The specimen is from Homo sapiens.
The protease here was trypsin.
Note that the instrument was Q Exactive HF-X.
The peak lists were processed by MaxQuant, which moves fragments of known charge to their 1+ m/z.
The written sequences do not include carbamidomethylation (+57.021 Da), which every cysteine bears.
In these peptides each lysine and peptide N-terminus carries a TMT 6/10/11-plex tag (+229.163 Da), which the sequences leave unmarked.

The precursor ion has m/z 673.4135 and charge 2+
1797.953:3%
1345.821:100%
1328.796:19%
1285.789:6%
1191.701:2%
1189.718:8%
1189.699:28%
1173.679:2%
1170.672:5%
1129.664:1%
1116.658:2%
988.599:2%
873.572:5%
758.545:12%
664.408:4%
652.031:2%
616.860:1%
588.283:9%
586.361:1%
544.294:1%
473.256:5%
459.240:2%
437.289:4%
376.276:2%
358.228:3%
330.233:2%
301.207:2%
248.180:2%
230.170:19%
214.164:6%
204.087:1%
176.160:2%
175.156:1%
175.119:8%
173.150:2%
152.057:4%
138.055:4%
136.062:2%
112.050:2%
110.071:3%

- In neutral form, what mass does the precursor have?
  1344.812 Da, which is the difference m/z − 1.00728 multiplied by 2.

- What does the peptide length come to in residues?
  It has 7 residues.

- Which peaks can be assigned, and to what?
  - 175.12: y1
- 758.55: y4
- 873.57: y5
- 437.29: y5(2+)
- 988.60: y6
- 358.23: b1
- 473.26: b2
- 588.28: b3
- 586.36: b6(2+)
- 330.23: a1
- 664.41: prec-H2O(2+)
- 1345.82: prec
- 230.17: cleaved tag

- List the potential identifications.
  * QDDILKR	0.90

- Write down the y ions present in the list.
  y1, y4, y5 and y6.

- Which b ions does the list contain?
  b1, b2, b3 and b6.